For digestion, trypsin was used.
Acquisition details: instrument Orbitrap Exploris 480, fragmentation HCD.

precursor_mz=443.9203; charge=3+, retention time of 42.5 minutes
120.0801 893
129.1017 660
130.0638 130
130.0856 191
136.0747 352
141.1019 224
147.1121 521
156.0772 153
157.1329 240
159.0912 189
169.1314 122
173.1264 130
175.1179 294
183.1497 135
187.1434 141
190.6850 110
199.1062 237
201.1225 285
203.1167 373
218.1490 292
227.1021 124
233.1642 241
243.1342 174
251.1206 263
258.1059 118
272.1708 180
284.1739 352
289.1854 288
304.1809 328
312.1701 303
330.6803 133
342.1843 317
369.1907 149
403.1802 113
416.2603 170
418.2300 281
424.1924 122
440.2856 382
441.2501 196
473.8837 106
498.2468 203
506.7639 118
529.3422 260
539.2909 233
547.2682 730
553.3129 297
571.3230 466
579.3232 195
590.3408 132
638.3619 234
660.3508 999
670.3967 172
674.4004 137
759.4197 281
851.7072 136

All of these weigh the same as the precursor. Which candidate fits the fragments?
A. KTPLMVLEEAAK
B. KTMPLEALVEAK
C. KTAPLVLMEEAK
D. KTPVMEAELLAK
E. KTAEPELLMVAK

Chosen: A (KTPLMVLEEAAK).

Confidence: 99%
What each peak is: 147.1121 is y1, 218.1490 is y2, 289.1854 is y3, 418.2300 is y4, 547.2682 is y5, 660.3508 is y6, 330.6803 is y6++, 759.4197 is y7, 440.2856 is b4, 571.3230 is b5, 670.3967 is b6, 129.1017 is y1-H2O, 130.0856 is y1-NH3, 201.1225 is y2-NH3, 553.3129 is b5-H2O, 342.1843 is internal PLM, 441.2501 is internal PLMV